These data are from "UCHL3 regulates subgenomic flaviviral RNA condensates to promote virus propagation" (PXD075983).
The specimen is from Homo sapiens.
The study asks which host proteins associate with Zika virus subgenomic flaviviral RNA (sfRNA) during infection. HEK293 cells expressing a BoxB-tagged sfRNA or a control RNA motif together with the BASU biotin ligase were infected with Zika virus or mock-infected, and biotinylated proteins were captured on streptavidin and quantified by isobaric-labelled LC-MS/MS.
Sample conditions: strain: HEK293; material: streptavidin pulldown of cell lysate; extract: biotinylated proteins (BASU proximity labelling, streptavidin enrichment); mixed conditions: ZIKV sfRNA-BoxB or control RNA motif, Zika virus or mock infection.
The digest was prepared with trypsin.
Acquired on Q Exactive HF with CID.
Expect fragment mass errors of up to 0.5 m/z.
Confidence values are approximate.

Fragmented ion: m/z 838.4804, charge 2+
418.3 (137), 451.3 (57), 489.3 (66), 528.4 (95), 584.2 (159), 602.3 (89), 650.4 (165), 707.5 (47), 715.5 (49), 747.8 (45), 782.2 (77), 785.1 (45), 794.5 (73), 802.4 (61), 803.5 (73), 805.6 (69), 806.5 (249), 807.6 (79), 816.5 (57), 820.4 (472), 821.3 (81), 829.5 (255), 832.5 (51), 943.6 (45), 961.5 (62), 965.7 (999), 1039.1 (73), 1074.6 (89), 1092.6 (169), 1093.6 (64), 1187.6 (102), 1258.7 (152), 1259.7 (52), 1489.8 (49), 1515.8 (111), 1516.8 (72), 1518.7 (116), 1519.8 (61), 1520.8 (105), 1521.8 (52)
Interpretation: [TMTpro]-LALLEVQEETAR
Confidence: 99%
Calculated mass: 1674.9477 Da
Explained intensity: 25%
From protein: Centrosomal protein of 164 kDa (CEP164, Q9UPV0)
Species: Homo sapiens
Assigned peaks:
418.3 137 b1
451.3 57 ?
489.3 66 b2
528.4 95 ?
584.2 159 ?
602.3 89 b3
650.4 165 ?
707.5 47 ?
715.5 49 b4
747.8 45 ?
782.2 77 ?
785.1 45 ?
794.5 73 ?
802.4 61 ?
803.5 73 ?
805.6 69 ?
806.5 249 ?
807.6 79 ?
816.5 57 a5
820.4 472 ?
821.3 81 ?
829.5 255 p-H2O(2+)
832.5 51 y7
943.6 45 b6
961.5 62 y8
965.7 999 ?
1039.1 73 ?
1074.6 89 y9
1092.6 169 ?
1093.6 64 ?
1187.6 102 y10
1258.7 152 y11
1259.7 52 y11+i
1489.8 49 ?
1515.8 111 ?
1516.8 72 ?
1518.7 116 ?
1519.8 61 ?
1520.8 105 ?
1521.8 52 ?